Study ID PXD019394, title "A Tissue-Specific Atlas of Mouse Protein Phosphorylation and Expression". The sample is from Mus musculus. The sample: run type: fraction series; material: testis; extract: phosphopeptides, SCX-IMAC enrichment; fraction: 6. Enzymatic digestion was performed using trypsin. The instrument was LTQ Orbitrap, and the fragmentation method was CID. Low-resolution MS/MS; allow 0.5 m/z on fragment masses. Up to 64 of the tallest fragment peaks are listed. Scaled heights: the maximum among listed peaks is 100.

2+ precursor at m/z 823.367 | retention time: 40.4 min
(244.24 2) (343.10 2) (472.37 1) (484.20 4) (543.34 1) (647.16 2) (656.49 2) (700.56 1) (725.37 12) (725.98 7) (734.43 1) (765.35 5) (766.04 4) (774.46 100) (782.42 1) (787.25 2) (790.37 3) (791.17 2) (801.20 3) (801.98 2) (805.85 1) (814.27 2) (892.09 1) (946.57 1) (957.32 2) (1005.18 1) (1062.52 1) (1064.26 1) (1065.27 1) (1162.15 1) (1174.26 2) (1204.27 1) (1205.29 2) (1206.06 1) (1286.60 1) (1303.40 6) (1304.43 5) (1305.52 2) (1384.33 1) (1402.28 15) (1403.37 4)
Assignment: RLVDS(+79.97)DGS(+79.97)LAEVPK, high, 99%
PTMs: phosphorylation on S5 and phosphorylation on S8
Chemical formula: C63H110N18O29P2
Calculated monoisotopic mass: 1644.7161 Da
Explained intensity: 73%
Stretches of unproven order: R1-D4, S5-D6, G7-A10, P13-K14
Explained peaks:
y2	244.24
y3	343.10
b4	484.20
b6	766.04
b10	1174.26
b11	1303.40
b12	1402.28
y8-H3PO4	782.42
y7-H3PO4 or b7-H3PO4	725.37
parent-H3PO4^2	774.46
b12+i	1403.37